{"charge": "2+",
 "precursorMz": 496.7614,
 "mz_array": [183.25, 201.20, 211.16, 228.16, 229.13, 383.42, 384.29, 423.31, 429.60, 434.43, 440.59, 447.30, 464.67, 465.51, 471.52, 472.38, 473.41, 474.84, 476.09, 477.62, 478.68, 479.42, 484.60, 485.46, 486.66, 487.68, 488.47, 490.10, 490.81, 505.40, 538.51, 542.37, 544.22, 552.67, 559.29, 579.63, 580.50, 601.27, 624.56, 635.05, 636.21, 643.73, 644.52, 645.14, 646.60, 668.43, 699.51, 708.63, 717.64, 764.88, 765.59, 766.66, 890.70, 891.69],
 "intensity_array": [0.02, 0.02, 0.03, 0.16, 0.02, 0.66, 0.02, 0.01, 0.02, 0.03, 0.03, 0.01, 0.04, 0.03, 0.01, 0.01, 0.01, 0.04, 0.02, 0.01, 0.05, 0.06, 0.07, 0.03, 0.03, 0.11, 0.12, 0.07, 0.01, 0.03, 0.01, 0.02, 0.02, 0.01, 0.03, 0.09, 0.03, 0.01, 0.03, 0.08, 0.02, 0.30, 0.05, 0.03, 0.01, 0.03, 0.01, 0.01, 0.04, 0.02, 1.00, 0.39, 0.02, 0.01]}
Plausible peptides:
1) LNPYASTAR, probability 99%
Mods: none
Bonds covered: 5 of 8
Precursor neutral mass: 991.508 Da
Order not shown by the fragments: S6-R9
Ions assigned: 434.43 is y_4 | 505.40 is y_5 | 668.43 is y_6 | 765.59 is y_7 | 383.42 is y_7^2 | 440.59 is y_8^2 | 228.16 is b_2 | 559.29 is b_5 | 211.16 is b_2-NH3 | 487.68 is precursor-H2O^2 | 766.66 is y_7 M+1

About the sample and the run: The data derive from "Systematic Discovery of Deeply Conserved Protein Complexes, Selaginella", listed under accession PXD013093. The sample material stems from Selaginella moellendorffii. The sample: run type: fraction series; material: green tissue; extract: native protein extract, size exclusion chromatography; fraction: SEC fraction 12. The digestion used trypsin. Data acquired on Orbitrap Fusion Lumos. Fragment m/z values are accurate only to about 0.5.